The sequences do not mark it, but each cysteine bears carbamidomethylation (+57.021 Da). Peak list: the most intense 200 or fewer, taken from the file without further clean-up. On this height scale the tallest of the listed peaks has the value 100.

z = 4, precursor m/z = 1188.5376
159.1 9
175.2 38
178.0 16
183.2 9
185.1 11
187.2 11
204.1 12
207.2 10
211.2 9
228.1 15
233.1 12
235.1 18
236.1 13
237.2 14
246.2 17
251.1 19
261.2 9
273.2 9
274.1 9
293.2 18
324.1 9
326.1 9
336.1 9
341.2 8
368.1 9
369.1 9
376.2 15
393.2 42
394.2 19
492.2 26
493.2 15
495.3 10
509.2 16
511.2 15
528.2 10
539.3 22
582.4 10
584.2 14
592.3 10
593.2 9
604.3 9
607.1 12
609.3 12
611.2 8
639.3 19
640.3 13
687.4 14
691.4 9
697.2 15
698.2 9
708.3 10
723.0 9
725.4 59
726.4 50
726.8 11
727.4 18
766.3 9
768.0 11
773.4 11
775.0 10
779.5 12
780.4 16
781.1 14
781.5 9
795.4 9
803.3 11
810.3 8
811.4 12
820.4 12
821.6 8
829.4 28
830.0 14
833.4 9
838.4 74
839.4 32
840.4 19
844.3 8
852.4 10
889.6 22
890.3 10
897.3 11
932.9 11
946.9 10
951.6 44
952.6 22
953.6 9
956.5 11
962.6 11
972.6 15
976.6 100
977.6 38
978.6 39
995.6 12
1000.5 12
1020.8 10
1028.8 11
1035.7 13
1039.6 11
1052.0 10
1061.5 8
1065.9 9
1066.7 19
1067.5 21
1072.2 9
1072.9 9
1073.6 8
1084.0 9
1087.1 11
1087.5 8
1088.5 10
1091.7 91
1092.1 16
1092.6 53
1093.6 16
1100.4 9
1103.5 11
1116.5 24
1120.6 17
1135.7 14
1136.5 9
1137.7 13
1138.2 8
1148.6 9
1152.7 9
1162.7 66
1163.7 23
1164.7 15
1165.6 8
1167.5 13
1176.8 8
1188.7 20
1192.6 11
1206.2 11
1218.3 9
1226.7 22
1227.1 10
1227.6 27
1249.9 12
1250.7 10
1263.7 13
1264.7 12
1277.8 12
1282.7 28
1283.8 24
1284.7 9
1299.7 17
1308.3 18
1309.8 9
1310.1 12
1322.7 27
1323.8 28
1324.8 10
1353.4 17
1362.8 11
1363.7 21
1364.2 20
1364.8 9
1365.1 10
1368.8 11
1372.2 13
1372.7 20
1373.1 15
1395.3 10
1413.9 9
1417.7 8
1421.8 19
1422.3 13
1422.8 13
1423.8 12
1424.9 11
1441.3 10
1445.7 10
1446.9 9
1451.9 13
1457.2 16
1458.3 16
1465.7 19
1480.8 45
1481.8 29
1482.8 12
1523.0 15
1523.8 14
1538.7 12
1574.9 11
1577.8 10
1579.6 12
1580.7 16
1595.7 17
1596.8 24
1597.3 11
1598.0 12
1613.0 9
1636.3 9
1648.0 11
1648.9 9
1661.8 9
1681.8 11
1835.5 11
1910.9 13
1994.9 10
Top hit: GNDDHWIIDTDYETYAVQYSCRLLNLDGTCADSYSFVFAR
Probability correct: 99%
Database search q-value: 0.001 | Precursor neutral mass: 4750.121 Da | Residues the ladder does not order: G1-H5, T10-D11, E13-A16, S20-L26, G28-T29, Y34-V37, F38-A39
Ions assigned:
mz,ion
175.2,y1
393.2,y3
889.6,y7
976.6,y8
1091.7,y9
1162.7,y10
1322.7,y11
1480.8,y13
1595.7,y14
1226.7,y21++
1308.3,y22++
1372.2,y23++
1421.8,y24++
539.3,b5
725.4,b6
838.4,b7
951.6,b8
1066.7,b9
1282.7,b11
1445.7,b12
1577.8,y14-H2O
708.3,b6-NH3
839.4,b7 isotope
952.6,b8 isotope
977.6,y8 isotope
1163.7,y10 isotope
1283.8,b11 isotope
1323.8,y11 isotope
1446.9,b12 isotope
1481.8,y13 isotope

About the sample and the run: Proteins were subjected to digestion with trypsin. The peptide ions were fragmented by HCD. Fragments were measured at unit resolution, so match them within 0.5 m/z.